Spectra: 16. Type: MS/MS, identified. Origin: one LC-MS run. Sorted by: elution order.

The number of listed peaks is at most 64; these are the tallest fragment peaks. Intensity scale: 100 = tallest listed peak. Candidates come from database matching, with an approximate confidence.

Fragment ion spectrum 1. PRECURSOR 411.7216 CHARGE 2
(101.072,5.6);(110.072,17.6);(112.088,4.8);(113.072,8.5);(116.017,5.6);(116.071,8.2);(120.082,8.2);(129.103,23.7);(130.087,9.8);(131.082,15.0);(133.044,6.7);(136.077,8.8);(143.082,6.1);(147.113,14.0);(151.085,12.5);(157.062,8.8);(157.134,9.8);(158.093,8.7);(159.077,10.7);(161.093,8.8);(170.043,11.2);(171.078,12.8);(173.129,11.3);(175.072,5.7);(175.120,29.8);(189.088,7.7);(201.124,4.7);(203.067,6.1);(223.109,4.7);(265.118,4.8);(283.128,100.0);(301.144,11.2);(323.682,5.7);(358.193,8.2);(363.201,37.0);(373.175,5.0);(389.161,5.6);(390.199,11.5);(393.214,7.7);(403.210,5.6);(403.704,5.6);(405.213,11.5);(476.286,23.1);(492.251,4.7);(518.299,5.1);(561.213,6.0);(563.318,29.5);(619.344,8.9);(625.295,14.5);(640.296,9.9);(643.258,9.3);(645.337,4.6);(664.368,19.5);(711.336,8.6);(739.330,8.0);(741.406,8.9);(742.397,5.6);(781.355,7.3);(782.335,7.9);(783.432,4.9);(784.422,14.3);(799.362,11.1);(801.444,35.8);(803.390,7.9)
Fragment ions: y1 +R (175.120), y3 +ST (363.201), y4 +L (476.286), y5 +S (563.318), y6 +T (664.368), b2 +AS (159.077), y1-NH3 (158.093), y6-H2O^2+ (323.682), a2 (131.082), p-NH3^2+ (403.210), imm(R-NH3) (112.088)
Call: ASTSLSTR
Probability: 0.99
Other possibilities: nothing close
Explained intensity: 25%
Bond coverage: 5 of 7
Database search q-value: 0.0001

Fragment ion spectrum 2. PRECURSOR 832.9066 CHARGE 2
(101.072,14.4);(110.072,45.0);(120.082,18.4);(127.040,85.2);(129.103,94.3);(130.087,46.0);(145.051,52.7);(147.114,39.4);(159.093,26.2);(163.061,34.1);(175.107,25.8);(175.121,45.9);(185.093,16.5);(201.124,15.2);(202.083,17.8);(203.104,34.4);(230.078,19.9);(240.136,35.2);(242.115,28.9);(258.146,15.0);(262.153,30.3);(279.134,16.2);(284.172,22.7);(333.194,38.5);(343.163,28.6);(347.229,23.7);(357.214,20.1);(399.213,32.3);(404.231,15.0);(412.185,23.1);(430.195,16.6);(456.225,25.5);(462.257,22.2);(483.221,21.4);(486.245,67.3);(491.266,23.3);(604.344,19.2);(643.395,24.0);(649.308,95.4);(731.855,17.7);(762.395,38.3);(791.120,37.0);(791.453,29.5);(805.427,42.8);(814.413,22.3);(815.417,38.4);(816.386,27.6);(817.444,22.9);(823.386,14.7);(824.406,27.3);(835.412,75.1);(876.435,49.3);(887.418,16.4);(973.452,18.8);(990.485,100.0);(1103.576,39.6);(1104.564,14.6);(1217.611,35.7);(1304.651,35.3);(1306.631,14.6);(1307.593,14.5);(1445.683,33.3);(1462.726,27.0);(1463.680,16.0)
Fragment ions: y1 +R (175.121), y2 +S (262.153), y3 +H (399.213), y4 +S (486.245), y5 +Y (649.308), y6 +I (762.395), y7 +N (876.435), y8 +N (990.485), y9 +L (1103.576), y10 +N (1217.611), y11 +S (1304.651), y13 +GT (1462.726), y13^2+ (731.855), b2 +TT (203.104), y8-NH3 (973.452), y13-NH3 (1445.683), b2-H2O (185.093), b3-H2O (242.115), b4-H2O (343.163), b5-H2O (430.195), a2 (175.107), p-NH3^2+ (824.406), int. SN (202.083), int. NLNN (456.225), imm(H) (110.072)
Call: TTGTSNLNNIYSHSR
Probability: 0.99
Other possibilities: nothing close
Explained intensity: 45%
Bond coverage: 12 of 14
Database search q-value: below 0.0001

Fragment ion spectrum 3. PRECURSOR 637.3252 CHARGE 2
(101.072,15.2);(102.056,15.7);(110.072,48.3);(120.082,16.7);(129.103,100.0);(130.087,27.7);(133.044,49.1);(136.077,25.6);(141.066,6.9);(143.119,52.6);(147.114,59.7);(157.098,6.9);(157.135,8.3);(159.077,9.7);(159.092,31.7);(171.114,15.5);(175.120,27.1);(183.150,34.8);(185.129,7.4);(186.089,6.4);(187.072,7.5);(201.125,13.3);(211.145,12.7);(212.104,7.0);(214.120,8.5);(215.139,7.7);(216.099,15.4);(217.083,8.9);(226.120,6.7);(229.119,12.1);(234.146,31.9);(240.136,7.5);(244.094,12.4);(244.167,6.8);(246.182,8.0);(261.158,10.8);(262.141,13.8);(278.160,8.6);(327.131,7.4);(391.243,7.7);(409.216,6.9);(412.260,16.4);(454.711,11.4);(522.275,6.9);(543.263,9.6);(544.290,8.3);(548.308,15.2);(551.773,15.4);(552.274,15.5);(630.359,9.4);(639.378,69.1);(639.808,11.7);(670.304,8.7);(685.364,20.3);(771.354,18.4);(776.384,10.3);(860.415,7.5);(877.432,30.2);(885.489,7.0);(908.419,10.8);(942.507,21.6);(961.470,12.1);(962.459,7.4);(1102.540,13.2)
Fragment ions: y1 +K (147.114), y2 +S (234.146), y5 +SQV (548.308), y6 +H (685.364), y8 +SI (885.489), y9 +G (942.507), y10 +C(cam) (1102.540), y10^2+ (551.773), b2 +GL (171.114), y1-H2O (129.103), y1-NH3 (130.087), y10-NH3^2+ (543.263), a2 (143.119), imm(Q) (101.072), imm(H) (110.072), imm(C(cam)) (133.044), y10^2+ isotope (552.274)
Call: GLC(cam)GSIHSQVSK at M+1
Probability: 0.90
Other possibilities: nothing close
Explained intensity: 45%
Bond coverage: 7 of 11

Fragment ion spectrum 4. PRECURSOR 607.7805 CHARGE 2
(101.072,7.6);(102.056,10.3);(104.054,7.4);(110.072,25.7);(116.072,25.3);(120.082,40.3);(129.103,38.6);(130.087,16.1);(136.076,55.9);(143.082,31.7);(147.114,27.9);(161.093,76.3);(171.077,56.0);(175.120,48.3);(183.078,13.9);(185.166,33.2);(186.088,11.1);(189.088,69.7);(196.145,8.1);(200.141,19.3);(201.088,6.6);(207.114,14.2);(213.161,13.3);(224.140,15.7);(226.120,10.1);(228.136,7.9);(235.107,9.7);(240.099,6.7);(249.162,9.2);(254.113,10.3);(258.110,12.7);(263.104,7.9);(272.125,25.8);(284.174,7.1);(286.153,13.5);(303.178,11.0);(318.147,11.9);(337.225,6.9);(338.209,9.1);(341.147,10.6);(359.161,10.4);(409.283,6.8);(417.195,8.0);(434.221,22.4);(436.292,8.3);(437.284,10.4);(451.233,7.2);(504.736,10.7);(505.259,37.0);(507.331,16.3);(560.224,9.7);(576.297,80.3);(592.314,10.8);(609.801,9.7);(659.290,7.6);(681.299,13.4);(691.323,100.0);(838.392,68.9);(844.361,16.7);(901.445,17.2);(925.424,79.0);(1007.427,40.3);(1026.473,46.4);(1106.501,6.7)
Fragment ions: y1 +R (175.120), y2 +Q (303.178), y3 +M (434.221), y4 +A (505.259), y5 +A (576.297), y6 +D (691.323), y7 +F (838.392), y8 +S (925.424), y9 +T (1026.473), b2 +TS (189.088), y2-NH3 (286.153), y3-NH3 (417.195), y9-H2O^2+ (504.736), b2-H2O (171.077), b3-H2O (272.125), b4-H2O (359.161), a2 (161.093), int. AA (143.082), int. SF-CO (207.114), int. SF (235.107), int. DAA (258.110), int. FD (263.104), imm(Q) (101.072), imm(M) (104.054), imm(F) (120.082)
Call: TSTSFDAAMQR
Probability: 0.99
Other possibilities: nothing close
Explained intensity: 60%
Bond coverage: 9 of 10
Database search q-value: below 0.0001

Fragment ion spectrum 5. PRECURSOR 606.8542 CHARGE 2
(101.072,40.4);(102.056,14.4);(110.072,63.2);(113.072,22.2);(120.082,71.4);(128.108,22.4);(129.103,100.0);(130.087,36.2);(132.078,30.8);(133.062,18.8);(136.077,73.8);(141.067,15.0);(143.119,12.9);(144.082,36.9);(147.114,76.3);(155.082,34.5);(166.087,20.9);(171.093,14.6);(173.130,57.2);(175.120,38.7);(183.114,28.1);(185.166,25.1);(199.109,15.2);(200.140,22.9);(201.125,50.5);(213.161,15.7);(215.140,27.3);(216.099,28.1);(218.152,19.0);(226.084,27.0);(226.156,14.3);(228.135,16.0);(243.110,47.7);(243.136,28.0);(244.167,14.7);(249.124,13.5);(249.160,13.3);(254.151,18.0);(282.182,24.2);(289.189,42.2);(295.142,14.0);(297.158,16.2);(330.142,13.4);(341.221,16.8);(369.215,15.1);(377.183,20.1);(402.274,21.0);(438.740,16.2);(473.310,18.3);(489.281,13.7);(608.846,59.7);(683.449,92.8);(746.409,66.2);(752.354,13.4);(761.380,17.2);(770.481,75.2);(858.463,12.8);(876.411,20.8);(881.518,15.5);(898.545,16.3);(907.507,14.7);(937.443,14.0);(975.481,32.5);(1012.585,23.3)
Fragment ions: y1 +K (147.114), y2 +A (218.152), y3 +A (289.189), y4 +I (402.274), y5 +A (473.310), y7 +PL (683.449), y8 +S (770.481), y9 +Q (898.545), y10 +N (1012.585), b2 +VT (201.125), y1-H2O (129.103), y1-NH3 (130.087), y2-H2O (200.140), y9-NH3 (881.518), b2-H2O (183.114), b3-H2O (297.158), a2 (173.130), int. PLA (282.182), int. NQS (330.142), int. SPLA (369.215), imm(Q) (101.072)
Call: VTNQSPLAIAAK
Probability: 0.99
Other possibilities: nothing close
Explained intensity: 42%
Bond coverage: 9 of 11
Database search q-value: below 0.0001

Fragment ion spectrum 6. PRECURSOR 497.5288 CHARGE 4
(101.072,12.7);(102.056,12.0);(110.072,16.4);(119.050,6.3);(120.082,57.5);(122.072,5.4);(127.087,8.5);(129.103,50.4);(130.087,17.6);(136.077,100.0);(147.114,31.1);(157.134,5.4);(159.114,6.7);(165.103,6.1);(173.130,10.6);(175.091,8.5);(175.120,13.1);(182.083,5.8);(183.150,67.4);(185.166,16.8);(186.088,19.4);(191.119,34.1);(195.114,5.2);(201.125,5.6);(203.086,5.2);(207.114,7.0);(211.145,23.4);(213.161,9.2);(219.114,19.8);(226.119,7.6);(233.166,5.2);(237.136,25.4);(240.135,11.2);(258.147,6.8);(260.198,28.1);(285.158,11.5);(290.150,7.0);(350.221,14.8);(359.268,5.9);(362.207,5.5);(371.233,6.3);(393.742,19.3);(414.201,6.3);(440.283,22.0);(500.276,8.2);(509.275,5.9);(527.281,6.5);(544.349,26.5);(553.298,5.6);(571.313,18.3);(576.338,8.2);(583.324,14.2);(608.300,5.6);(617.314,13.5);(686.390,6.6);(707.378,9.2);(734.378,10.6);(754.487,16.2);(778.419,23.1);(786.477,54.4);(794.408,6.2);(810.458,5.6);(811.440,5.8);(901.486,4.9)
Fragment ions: y1 +K (147.114), y2 +L (260.198), y3 +V (359.268), y5 +GQ (544.349), y7 +PL (754.487), b2 +KE (258.147), b3 +I (371.233), b4 +E (500.276), b5 +A (571.313), b6 +Y (734.378), b10^2+ (617.314), y1-H2O (129.103), y1-NH3 (130.087), b2-H2O (240.135), b5-H2O (553.298), int. GQV (285.158), imm(Q) (101.072), imm(E) (102.056), imm(Y) (136.077)
Call: KEIEAYQNKEPLGQVLK
Probability: 0.99
Other possibilities: nothing close
Explained intensity: 38%
Bond coverage: 10 of 16
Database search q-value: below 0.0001

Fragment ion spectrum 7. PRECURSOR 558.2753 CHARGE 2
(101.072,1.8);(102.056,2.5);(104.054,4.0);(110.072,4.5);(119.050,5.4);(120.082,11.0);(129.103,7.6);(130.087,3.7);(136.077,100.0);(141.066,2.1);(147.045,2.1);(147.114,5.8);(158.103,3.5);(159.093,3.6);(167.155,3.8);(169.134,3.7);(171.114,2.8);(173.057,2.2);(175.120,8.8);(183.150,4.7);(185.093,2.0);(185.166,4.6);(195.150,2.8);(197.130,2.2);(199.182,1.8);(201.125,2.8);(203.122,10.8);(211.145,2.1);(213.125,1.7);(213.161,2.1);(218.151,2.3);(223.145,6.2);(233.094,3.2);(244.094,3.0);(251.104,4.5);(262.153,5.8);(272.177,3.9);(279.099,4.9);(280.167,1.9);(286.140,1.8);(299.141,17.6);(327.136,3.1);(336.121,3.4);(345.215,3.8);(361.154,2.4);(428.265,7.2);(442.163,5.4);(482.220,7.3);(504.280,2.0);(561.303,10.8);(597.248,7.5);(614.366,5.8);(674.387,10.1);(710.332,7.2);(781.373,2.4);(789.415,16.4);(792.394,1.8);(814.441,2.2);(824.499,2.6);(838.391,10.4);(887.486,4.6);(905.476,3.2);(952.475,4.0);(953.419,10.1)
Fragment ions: y1 +R (175.120), y2 +S (262.153), y4 +IE (504.280), y5 +G (561.303), y6 +L (674.387), y7 +D (789.415), y8 +Y (952.475), b2 +YY (327.136), b3 +D (442.163), a2 (299.141), int. LG (171.114), int. DLG (286.140), imm(E) (102.056), imm(Y) (136.077)
Call: YYDLGIESR
Probability: 0.99
Other possibilities: nothing close
Explained intensity: 47%
Bond coverage: 7 of 8
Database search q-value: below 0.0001
Probable second peptide in the scan: YDGALDC(cam)FR [z=2] - b2 (279.099), b3 (336.121), y3 (482.220), y4 (597.248), y5 (710.332), y6 (781.373), y7 (838.391), y8 (953.419)

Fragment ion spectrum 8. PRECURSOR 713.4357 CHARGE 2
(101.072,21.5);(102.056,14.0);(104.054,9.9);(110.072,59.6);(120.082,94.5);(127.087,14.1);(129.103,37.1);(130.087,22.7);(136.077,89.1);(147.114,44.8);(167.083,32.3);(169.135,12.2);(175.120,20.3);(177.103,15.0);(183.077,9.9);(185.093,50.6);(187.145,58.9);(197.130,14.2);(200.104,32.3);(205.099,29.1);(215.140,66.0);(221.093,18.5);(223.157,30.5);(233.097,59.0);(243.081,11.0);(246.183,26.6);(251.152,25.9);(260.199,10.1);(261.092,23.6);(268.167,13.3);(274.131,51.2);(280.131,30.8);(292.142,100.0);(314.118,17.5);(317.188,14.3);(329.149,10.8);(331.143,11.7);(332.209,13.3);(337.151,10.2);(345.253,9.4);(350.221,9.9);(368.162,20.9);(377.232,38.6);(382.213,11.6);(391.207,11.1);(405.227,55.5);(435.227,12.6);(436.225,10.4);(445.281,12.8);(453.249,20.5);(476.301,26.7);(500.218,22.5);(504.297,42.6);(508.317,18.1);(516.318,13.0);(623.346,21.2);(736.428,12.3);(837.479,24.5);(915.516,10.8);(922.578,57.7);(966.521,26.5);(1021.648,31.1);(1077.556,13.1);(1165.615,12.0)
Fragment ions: y1 +K (147.114), y2 +I (260.199), y4 +NA (445.281), y5 +A (516.318), y9 (922.578), y10 +V (1021.648), b3 +GPH (292.142), b4 +I (405.227), b5 +V (504.297), y1-H2O (129.103), y1-NH3 (130.087), b3-H2O (274.131), a2 (127.087), a4 (377.232), a5 (476.301), int. PVA (268.167), int. HIV (350.221), int. PVAN (382.213), int. PVANA (453.249), imm(H) (110.072)
Call: GPHIVPLPVANAIK
Probability: 0.99
Other possibilities: nothing close
Explained intensity: 38%
Bond coverage: 7 of 13
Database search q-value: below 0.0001

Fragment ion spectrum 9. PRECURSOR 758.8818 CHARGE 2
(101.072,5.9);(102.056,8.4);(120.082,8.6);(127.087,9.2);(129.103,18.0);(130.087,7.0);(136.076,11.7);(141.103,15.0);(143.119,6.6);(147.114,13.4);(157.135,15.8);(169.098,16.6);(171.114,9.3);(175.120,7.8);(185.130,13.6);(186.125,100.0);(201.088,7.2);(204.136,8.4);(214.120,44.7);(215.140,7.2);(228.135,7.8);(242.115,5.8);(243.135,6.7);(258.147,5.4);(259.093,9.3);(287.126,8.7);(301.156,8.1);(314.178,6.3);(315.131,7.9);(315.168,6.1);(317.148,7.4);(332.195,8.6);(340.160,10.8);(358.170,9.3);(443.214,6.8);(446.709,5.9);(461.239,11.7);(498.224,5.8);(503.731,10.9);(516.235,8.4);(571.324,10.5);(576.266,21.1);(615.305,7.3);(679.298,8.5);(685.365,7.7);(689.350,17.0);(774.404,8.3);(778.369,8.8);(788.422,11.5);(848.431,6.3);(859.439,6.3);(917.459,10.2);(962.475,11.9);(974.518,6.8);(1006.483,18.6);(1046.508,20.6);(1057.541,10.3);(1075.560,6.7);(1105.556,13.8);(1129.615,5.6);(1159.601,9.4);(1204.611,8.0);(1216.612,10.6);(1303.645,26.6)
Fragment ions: y1 +K (147.114), y2 +G (204.136), y3 +Q (332.195), y4 +E (461.239), y5 +D (576.266), y6 +I (689.350), y7 +V (788.422), y8 +E (917.459), y9 +E (1046.508), y10 +I (1159.601), y11 +G (1216.612), y12 +S (1303.645), b2 +NV (214.120), b3 +S (301.156), y1-H2O (129.103), y1-NH3 (130.087), y3-NH3 (315.168), b4-H2O (340.160), a2 (186.125), int. GI-CO (143.119), int. GI (171.114), int. IE-CO (215.140), int. IE (243.135), int. SGI (258.147), int. EE (259.093), int. EQG (315.131), imm(Q) (101.072), imm(E) (102.056)
Call: NVSGIEEVIDEQGK
Probability: 0.99
Other possibilities: nothing close
Explained intensity: 56%
Bond coverage: 12 of 13
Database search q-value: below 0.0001

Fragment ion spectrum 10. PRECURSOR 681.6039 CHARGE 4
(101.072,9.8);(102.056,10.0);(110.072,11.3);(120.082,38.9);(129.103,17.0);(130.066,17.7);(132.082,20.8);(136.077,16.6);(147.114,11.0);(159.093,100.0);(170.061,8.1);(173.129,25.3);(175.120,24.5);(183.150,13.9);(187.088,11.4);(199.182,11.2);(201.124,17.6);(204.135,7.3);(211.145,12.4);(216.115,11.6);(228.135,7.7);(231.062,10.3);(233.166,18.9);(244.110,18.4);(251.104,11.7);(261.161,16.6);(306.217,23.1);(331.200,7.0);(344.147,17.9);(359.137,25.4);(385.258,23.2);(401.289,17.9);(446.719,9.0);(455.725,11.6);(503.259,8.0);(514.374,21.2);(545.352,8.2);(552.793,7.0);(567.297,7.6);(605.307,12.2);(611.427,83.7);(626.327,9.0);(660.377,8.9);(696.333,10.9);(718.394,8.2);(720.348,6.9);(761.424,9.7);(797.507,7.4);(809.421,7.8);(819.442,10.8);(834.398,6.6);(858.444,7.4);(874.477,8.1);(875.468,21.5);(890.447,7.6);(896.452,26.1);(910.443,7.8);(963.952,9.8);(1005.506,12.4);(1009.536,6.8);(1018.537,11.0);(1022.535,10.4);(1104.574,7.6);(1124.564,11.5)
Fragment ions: y1 +R (175.120), y3 +LL (401.289), y4 +L (514.374), y5 +P (611.427), y5^2+ (306.217), y6 +W (797.507), y16^2+ (1005.506), b2 +IN (228.135), b12^2+ (720.348), b17^2+ (963.952), imm(Q) (101.072), imm(E) (102.056), imm(H) (110.072), imm(W) (159.093)
Call: INQGLTSHHHWQSSPSEWPLLLR
Probability: 0.90
Other possibilities: nothing close
Explained intensity: 35%
Bond coverage: 8 of 22
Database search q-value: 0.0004
Probable second peptide in the scan: KESHGLGNSIAQTIGNWTK [z=3] - y1 (147.114), y5 (605.307), y6 (718.394), y7 (819.442), b9 (910.443), y9 (1018.537)

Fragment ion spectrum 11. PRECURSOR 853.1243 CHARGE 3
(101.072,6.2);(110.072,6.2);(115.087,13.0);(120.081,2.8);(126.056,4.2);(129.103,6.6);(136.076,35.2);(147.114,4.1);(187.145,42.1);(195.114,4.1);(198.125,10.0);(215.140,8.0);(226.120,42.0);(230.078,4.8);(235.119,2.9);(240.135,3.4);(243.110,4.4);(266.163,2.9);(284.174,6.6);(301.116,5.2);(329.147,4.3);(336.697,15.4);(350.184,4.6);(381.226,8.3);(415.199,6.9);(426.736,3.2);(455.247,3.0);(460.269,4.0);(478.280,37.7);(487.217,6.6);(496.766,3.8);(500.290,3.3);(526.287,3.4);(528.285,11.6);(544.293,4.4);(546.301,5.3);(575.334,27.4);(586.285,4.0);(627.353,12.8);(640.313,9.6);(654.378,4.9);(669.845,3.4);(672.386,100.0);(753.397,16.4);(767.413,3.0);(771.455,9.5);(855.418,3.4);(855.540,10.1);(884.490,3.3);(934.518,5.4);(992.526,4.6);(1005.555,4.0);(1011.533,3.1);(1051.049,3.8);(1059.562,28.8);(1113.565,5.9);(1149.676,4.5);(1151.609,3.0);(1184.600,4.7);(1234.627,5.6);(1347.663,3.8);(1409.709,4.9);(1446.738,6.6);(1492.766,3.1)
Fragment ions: y1 +K (147.114), y2 +H (284.174), y3 +P (381.226), y4 +P (478.280), y5 +P (575.334), y6 +P (672.386), y6^2+ (336.697), y7 +V (771.455), y8 +Y (934.518), y9 +A (1005.555), y11 +ND (1234.627), y20^2+ (1059.562), b2 +TI (215.140), y1-H2O (129.103), y2-H2O (266.163), y4-H2O (460.269), y20-NH3^2+ (1051.049), a2 (187.145), int. PP (195.114), int. PQ-CO (198.125), int. PQ (226.120), int. ND (230.078), int. PH (235.119), int. NDA (301.116), int. VND (329.147), int. PPGY (415.199), int. PPGYI (528.285), int. PPGYIV (627.353), int. PQPPGY (640.313), imm(Q) (101.072), imm(H) (110.072), imm(Y) (136.076)
Call: TIPQPPGYIVGTVNDAYVPPPPHK
Probability: 0.99
Other possibilities: nothing close
Explained intensity: 75%
Bond coverage: 12 of 23
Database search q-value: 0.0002

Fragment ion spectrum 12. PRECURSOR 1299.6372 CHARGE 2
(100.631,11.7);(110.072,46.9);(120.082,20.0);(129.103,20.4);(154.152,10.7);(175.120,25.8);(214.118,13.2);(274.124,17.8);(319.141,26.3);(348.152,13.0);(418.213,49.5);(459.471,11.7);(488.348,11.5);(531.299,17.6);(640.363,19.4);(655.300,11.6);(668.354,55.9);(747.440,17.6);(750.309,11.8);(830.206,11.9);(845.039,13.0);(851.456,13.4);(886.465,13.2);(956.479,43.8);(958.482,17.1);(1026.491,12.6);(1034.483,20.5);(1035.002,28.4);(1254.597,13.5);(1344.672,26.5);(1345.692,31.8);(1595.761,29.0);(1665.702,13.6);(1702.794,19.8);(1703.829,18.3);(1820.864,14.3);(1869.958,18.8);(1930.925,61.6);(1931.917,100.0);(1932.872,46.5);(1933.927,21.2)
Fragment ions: y1 +R (175.120), y9 (956.479), y13 (1344.672), y16 +GWD (1702.794), y18 +PM (1930.925), y19^2+ +H (1034.483), b3 +GFN (319.141), b4 +V (418.213), b5 +I (531.299), b6 +H (668.354), b11 (1254.597), a6 (640.363), int. NV (214.118), imm(H) (110.072), imm(F) (120.082), y18 isotope (1931.917)
Call: GFNVIHPMGWDAFGLPAENAAVER
Probability: 0.90
Other possibilities: nothing close
Explained intensity: 56%
Bond coverage: 8 of 23
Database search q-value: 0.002

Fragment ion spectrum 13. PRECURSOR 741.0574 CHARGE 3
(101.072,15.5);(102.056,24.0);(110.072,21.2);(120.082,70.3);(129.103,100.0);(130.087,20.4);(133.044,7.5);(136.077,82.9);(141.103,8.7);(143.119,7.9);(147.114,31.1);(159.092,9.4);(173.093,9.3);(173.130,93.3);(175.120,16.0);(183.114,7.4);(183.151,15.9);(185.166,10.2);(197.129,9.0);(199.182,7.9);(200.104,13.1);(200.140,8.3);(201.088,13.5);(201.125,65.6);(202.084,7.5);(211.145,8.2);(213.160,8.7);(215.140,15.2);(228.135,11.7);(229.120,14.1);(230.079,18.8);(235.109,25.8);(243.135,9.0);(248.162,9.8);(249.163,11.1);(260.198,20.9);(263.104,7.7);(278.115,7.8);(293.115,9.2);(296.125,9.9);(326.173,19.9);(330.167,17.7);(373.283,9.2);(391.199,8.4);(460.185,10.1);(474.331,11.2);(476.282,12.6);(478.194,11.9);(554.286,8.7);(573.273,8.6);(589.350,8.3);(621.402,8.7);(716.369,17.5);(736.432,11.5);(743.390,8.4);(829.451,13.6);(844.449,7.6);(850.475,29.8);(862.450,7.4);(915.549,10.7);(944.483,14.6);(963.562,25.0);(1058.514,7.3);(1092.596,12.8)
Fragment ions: y1 +K (147.114), y2 +L (260.198), y3 +I (373.283), y4 +T (474.331), y5 +F (621.402), y6 +D (736.432), y7 +N (850.475), y8 +I (963.562), y9 +E (1092.596), b2 +DF (263.104), b3 +K (391.199), b6 +PID (716.369), b7 +I (829.451), b8 +D (944.483), b9 +N (1058.514), y1-H2O (129.103), y1-NH3 (130.087), a2 (235.109), int. PID (326.173), int. NDFT (478.194), int. PIDID (554.286), imm(E) (102.056), imm(F) (120.082)
Call: DFKPIDIDNAEINDFTILK
Probability: 0.99
Other possibilities: nothing close
Explained intensity: 44%
Bond coverage: 15 of 18
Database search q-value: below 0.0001

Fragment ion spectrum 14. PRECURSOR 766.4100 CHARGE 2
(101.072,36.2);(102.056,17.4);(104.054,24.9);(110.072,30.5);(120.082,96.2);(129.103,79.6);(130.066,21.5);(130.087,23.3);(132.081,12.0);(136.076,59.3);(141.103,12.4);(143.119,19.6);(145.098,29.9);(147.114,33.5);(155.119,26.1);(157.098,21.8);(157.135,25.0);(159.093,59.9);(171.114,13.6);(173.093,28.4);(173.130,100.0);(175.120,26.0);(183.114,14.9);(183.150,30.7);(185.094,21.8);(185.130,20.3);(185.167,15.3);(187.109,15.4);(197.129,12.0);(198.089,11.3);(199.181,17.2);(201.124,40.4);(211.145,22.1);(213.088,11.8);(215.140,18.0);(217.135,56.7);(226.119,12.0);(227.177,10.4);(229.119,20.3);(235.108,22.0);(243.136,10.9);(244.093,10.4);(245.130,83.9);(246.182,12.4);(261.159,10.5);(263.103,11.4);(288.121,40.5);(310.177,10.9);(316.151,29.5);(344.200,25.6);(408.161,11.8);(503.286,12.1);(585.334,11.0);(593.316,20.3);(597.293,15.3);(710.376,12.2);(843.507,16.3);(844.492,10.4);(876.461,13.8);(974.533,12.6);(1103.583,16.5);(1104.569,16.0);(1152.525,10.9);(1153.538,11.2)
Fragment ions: y1 +K (147.114), y5 (585.334), y8 +EFL (974.533), y9 +E (1103.583), b3 +SDI (316.151), y1-H2O (129.103), y1-NH3 (130.087), b10-H2O (1153.538), imm(E) (102.056), imm(H) (110.072), imm(F) (120.082)
Call: SDIIEEFLHSTLK
Probability: 0.85
Other possibilities: SIDIEEFLHSTLK 0.05
These differ by one swap of neighbours.
Explained intensity: 23%
Bond coverage: 5 of 12
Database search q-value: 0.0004

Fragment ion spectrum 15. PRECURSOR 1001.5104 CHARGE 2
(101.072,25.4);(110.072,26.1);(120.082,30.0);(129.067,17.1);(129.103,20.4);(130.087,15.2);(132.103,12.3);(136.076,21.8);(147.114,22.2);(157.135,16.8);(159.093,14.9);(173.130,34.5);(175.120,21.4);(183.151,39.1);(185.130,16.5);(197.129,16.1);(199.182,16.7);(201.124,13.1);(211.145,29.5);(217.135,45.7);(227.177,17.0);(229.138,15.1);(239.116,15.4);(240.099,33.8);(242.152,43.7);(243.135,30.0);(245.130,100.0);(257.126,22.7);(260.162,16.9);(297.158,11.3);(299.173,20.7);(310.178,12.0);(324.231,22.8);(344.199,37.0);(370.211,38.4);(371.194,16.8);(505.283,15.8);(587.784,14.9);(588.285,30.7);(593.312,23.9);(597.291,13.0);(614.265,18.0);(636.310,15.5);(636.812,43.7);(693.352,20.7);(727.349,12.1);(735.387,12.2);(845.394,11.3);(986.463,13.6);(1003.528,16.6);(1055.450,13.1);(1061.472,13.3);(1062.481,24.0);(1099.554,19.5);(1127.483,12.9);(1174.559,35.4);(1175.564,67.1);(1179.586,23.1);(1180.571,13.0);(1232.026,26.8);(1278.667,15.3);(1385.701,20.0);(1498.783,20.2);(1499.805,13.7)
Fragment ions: y1 +R (175.120), y7 (986.463), y8 +L (1099.554), b2 +AI (185.130), b3 +N (299.173), a2 (157.135), imm(Q) (101.072), imm(F) (120.082), imm(Y) (136.076)
Call: AINFSEQILQELYYDR
Probability: 0.90
Other possibilities: nothing close
Explained intensity: 12%
Bond coverage: 5 of 15
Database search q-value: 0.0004

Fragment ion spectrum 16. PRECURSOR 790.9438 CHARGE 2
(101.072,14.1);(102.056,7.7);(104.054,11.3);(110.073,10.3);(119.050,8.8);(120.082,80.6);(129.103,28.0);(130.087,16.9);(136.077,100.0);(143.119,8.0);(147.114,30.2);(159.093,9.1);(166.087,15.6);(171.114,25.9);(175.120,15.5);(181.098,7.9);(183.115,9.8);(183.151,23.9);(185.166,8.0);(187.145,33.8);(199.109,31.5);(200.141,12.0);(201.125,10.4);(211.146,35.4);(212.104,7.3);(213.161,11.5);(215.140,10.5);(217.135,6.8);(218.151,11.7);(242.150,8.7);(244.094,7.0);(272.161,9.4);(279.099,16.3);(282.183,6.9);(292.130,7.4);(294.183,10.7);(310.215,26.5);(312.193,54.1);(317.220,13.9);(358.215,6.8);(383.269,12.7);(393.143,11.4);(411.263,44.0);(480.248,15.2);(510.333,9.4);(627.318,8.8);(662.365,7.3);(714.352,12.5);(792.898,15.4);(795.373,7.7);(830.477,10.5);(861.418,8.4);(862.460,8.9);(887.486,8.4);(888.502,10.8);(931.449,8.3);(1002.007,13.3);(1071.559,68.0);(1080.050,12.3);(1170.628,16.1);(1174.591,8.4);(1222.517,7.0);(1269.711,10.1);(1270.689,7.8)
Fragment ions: y1 +K (147.114), y4 +GFE (480.248), y5 +F (627.318), y6 +S (714.352), y7 +F (861.418), y9 +PL (1071.559), y10 +V (1170.628), b2 +TP (199.109), b3 +I (312.193), b4 +V (411.263), b5 +V (510.333), y1-H2O (129.103), y1-NH3 (130.087), b2-H2O (181.098), b3-H2O (294.183), a2 (171.114), a4 (383.269), int. PI-CO (183.151), int. IV-CO (185.166), int. PI (211.146), int. IV (213.161), int. SFG (292.130), int. PIV (310.215), int. PLF (358.215), imm(E) (102.056), imm(F) (120.082)
Call: TPIVVPLFSFGFEK
Probability: 0.99
Other possibilities: nothing close
Explained intensity: 55%
Bond coverage: 9 of 13
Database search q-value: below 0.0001

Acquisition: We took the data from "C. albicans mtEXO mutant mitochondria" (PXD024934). The sample comes from Candida albicans. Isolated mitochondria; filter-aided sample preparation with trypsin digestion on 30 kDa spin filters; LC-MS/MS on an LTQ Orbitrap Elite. The digest was prepared with trypsin. Note that the data were acquired on LTQ Orbitrap Elite with HCD fragmentation.